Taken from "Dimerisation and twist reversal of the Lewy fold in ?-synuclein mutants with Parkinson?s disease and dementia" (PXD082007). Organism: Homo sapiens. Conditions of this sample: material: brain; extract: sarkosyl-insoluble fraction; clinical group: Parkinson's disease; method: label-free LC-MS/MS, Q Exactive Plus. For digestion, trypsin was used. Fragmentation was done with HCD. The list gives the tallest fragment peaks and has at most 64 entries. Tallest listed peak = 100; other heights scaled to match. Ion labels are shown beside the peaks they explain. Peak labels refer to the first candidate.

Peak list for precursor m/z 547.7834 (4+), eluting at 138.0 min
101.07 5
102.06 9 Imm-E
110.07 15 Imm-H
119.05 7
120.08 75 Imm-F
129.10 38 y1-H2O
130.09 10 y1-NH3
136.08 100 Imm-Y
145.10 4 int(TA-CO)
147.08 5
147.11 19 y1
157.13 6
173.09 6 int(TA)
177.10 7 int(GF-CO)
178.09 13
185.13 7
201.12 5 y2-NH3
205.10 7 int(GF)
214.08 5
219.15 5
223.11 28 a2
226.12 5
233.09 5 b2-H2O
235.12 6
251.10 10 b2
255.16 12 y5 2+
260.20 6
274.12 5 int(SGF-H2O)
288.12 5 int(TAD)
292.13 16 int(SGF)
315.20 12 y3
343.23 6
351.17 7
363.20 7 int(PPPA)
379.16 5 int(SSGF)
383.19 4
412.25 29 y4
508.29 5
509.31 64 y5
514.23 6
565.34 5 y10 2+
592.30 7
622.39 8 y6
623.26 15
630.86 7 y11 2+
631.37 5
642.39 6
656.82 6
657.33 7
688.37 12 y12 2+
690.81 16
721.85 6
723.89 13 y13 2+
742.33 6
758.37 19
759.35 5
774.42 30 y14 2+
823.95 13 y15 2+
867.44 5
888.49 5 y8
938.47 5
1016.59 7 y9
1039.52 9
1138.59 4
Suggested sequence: YSSGFVTADMIKEHLPPPAK
Confidence in the match: 99%
Modifications: none
Theoretical neutral mass: 2187.1034 Da
Backbone bonds with an ion: 14 of 19
Source protein: NADH-cytochrome b5 reductase 2 (CYB5R2, Q6BCY4)
Organism: Homo sapiens
Measured neutral mass: 2187.104 Da
Residues whose order the peaks leave open: Y1-S2, S3-F5, E13-H14, P18-A19